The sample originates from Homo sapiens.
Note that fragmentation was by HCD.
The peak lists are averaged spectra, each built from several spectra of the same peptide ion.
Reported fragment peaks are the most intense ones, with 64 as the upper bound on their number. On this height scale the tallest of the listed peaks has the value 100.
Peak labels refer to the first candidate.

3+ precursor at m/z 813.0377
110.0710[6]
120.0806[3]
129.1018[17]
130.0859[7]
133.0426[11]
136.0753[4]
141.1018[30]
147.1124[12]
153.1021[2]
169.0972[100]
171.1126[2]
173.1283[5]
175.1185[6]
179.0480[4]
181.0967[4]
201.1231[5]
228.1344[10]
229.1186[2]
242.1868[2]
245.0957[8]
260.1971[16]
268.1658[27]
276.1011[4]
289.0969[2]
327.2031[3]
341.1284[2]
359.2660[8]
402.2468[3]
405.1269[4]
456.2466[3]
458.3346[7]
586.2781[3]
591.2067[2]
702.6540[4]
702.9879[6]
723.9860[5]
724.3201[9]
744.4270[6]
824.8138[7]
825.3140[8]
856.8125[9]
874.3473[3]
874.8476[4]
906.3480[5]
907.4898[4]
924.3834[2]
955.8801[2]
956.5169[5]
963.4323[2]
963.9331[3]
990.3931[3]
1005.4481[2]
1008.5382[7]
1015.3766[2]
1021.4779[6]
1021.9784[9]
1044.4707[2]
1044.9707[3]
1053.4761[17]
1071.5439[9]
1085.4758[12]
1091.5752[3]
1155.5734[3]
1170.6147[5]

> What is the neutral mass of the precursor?
That works out to 2436.091 Da: (m/z − 1.00728) × 3.

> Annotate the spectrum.
147.11 is y1, 260.20 is y2, 359.27 is y3, 458.33 is y4, 744.43 is y7, 907.49 is y8, 1008.54 is y9, 1155.57 is y10, 963.43 is y16(2+), 1085.48 is y18(2+), 723.99 is y18(3+), 169.10 is b2, 268.17 is b3, 990.39 is b17(2+), 129.10 is y1-18, 130.09 is y1-17, 242.19 is y2-18, 1091.58 is y10-64, 1053.48 is y18-64(2+), 141.10 is a2, 171.11 is internal AV, 245.10 is internal PM[Oxidation], 405.13 is internal PM[Oxidation]C[Carbamidomethyl], 591.21 is internal PM[Oxidation]C[Carbamidomethyl]W, 110.07 is imm(H), 133.04 is imm(C(cam)), 136.08 is imm(Y), 724.32 is y18(3+) M+1, 963.93 is y16(2+) M+1

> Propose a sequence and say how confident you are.
1) PAVPM[Oxidation]C[Carbamidomethyl]WTEGHM[Oxidation]TYGNDVVLK | high